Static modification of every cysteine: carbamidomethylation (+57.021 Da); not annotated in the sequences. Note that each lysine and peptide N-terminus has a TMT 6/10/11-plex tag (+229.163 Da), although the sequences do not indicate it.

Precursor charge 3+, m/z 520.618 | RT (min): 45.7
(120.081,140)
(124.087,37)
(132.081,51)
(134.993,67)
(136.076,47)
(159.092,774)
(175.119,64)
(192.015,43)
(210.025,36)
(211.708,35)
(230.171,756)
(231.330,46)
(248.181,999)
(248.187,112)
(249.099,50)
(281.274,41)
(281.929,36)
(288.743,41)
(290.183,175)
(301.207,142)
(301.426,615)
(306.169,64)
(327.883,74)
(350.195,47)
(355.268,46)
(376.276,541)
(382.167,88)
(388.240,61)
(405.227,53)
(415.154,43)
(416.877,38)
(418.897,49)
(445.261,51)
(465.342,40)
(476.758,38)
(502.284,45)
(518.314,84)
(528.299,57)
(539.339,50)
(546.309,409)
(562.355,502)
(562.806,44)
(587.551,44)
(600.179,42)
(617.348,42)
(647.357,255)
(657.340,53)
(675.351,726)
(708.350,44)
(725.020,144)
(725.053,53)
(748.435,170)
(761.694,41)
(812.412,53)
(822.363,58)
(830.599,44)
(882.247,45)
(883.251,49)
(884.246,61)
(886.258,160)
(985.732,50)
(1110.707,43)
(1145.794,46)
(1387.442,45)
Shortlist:
1. ASGTEHWWK, probability 99%
Modified residues: only the fixed ones
Cleavages seen: 8 of 8
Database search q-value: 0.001
Protein's organism: Mus musculus
Observed mass: 1558.832 Da
Order not shown by the fragments: none
Identified fragments:
y1: 376.276
y2: 562.355
y3: 748.435
b1: 301.207
b2: 388.240
b3: 445.261
b4: 546.309
b5: 675.351
b6: 812.412
b4-H2O: 528.299
b5-H2O: 657.340
a4: 518.314
a5: 647.357
imm W: 159.092
intact tag: 230.171

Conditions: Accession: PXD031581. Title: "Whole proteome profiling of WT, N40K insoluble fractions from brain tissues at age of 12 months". The sample was obtained from Mus musculus. Experimental condition: run type: fraction series; material: hippocampus; time: 12 months of age; extract: RIPA-insoluble fraction (8 M urea, 2% SDS); tmt mix: wild type and N40K transgenic; fraction: 15. Enzymatic digestion was performed using trypsin. Instrument = Q Exactive HF; fragmentation = HCD.